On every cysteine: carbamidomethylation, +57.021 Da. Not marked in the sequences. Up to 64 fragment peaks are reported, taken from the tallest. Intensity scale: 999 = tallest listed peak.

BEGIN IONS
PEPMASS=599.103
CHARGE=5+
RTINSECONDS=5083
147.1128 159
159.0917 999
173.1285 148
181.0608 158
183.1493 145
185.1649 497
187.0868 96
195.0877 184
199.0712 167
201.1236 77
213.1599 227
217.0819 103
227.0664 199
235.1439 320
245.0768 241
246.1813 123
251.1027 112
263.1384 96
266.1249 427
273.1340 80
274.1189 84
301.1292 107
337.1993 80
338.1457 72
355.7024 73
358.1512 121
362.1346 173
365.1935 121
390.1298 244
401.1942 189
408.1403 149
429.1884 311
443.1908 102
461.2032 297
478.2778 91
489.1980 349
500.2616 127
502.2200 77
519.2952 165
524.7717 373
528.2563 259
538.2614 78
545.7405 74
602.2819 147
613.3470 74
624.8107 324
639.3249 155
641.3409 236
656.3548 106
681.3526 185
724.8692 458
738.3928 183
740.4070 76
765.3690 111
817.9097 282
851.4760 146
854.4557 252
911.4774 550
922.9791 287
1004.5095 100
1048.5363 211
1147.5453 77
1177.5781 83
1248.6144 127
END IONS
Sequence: EDYVLVAGHYPIWSIAEHGPTHCLVK (99%)
Bonds covered: 16 of 25
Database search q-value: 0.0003
Species: Equus caballus
Neutral mass: 2990.479 Da
Peak assignments: 147.11: y1 +K, 246.18: y2 +V, 519.30: y4 +CL, 656.35: y5 +H, 854.46: y7 +PT, 911.48: y8 +G, 1048.54: y9 +H, 524.77: y9++, 1177.58: y10 +E, 1248.61: y11 +A, 624.81: y11++, 681.35: y12++ +I, 724.87: y13++ +S, 817.91: y14++ +W, 922.98: y16++ +PI, 1004.51: y17++ +Y, 245.08: b2 +ED, 408.14: b3 +Y, 1147.55: b10, 639.32: y5-NH3, 227.07: b2-H2O, 390.13: b3-H2O, 489.20: b4-H2O, 602.28: b5-H2O, 217.08: a2, 173.13: int. SI-CO, 185.16: int. VL-CO, 195.09: int. GH, 201.12: int. SI, 213.16: int. VL, 235.14: int. YV-CO, 263.14: int. YV, 266.12: int. AGH, 273.13: int. HY-CO, 274.12: int. WS, 301.13: int. HY, 338.15: int. AEH, 358.15: int. GHY, 365.19: int. VAGH, 429.19: int. AGHY, 159.09: imm. W

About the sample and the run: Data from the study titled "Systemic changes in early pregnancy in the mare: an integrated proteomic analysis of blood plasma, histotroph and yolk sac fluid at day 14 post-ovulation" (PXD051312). The biological material was derived from Equus caballus. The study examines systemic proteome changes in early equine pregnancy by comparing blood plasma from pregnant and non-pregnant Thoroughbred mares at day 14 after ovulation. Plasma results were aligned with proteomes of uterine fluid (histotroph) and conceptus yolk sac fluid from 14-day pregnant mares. Enzymatic digestion was performed using trypsin. MS/MS fragmentation: HCD.